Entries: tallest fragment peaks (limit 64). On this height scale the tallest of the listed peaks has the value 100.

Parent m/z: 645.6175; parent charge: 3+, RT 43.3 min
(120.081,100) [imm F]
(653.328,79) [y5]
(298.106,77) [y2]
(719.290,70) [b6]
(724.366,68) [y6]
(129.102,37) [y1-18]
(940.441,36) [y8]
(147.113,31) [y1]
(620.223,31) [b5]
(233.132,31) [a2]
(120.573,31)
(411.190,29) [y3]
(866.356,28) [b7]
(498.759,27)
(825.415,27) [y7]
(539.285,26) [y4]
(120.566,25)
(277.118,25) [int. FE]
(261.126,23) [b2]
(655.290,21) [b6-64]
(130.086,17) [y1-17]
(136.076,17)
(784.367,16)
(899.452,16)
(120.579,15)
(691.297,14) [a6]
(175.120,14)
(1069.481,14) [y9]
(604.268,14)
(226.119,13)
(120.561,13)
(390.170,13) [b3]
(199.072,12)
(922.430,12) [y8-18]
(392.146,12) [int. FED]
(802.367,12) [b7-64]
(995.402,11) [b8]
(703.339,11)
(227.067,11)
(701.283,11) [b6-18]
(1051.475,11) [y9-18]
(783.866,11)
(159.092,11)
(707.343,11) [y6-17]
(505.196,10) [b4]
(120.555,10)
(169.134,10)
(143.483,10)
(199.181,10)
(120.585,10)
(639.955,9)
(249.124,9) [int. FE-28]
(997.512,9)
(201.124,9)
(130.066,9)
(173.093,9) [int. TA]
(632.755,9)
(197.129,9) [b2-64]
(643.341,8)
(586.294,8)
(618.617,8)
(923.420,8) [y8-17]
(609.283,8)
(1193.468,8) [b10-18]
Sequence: M(ox)LEDDVFEDTANKIC(triox)K
Posterior probability: 90%
Formula: C79H127N19O33S2 | Bonds covered: 14 of 15 | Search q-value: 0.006 | From protein: Chromosome condensation protein dpy-27 (dpy-27, P48996) | Protein's organism: Caenorhabditis elegans | Neutral mass: 1933.831 Da | Order not shown by the fragments: M1-L2

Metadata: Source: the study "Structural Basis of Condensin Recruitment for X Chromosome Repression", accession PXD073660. This one is from Caenorhabditis elegans. Sample details: treatment: BS3 cross-linking; dose: 0.5 mM BS3; extract: in-gel trypsin digest of cross-linked bands. Protein digestion was performed with trypsin. The measurements were made on Orbitrap Ascend.